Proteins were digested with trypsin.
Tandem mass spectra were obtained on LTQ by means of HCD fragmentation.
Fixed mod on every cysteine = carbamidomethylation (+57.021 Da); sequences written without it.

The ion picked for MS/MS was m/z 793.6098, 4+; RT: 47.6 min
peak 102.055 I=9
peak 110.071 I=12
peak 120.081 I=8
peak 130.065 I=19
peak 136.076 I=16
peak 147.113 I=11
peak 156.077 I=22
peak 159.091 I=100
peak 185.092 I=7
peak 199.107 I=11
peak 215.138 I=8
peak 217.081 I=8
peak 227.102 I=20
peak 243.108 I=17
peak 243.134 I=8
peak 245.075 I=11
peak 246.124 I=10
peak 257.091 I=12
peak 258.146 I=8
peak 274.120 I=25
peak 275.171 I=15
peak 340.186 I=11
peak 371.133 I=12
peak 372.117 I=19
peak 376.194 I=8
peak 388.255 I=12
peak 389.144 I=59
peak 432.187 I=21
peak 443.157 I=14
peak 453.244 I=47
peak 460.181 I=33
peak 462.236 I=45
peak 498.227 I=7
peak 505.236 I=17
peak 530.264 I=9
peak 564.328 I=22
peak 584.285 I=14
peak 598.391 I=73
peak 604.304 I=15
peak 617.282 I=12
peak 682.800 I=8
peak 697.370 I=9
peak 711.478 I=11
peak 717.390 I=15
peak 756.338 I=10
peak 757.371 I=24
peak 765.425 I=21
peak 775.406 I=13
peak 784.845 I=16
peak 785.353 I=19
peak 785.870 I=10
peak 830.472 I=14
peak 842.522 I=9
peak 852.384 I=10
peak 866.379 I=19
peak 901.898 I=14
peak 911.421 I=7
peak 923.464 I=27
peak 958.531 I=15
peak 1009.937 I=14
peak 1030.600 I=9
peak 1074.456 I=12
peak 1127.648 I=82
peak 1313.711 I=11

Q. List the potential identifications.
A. RPEDIGAGDQGHMFGYATDETPELMPLSH, probability 99%

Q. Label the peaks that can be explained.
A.
102.06,imm(E)
110.07,imm(H)
120.08,imm(F)
136.08,imm(Y)
156.08,y1
243.11,y2
340.19,y6-H2O(2+)
453.24,y4
462.24,y8(2+)
498.23,b4
584.29,y5
617.28,b12(2+)
682.80,b13(2+)
697.37,y6
756.34,b14(2+)
784.85,b15(2+)
785.35,b15(2+) 13C
866.38,b16(2+)
901.90,b17(2+)
911.42,b9
923.46,y8
1009.94,b19(2+)
1074.46,b20(2+)

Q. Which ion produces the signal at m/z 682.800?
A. The signal at m/z 682.800 is annotated b13(2+): the first 13 residues (RPEDIGAGDQGHM), charge 2+.

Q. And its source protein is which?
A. S-adenosylmethionine synthase 2 (SAM2, P17562), residues 114 to 142 (not unique: other genes encoding it, 2).